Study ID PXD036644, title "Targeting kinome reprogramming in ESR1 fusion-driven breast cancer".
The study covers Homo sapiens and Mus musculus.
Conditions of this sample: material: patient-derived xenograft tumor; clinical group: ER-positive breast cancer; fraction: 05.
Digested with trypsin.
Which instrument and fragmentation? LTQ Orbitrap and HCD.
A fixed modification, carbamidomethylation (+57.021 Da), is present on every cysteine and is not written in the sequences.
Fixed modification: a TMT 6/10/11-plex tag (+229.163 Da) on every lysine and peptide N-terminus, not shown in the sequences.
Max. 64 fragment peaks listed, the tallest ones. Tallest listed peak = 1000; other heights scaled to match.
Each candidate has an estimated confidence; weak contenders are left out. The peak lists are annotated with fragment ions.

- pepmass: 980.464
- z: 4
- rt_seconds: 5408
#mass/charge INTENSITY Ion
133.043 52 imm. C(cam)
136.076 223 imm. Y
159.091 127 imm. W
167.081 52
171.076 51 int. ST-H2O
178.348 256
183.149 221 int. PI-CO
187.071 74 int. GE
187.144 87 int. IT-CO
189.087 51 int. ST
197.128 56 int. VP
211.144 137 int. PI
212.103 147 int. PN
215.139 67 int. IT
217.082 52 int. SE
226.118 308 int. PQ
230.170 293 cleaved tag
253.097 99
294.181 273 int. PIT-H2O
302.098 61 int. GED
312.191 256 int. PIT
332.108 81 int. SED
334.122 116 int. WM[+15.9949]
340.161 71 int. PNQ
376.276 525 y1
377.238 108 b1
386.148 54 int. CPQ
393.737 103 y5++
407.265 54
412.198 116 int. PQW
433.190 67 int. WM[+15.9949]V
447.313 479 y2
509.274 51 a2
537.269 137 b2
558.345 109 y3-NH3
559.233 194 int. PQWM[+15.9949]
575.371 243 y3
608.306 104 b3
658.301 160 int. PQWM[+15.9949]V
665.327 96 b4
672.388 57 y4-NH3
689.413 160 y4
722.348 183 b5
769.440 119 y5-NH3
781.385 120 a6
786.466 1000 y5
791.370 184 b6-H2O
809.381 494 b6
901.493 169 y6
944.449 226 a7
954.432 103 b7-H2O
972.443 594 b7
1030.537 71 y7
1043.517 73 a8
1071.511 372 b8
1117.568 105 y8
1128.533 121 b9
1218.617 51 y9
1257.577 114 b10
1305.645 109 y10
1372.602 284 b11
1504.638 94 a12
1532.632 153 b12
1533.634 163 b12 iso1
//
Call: FCAGGSYVGEDCPQWM[+15.9949]VPITISTSEDPNQAK
Confidence: confident
Competing matches: n/a
Modifications: oxidation on M16 | Elemental formula: C164[13C]8H262N40[15N]2O56S3 | Species: Homo sapiens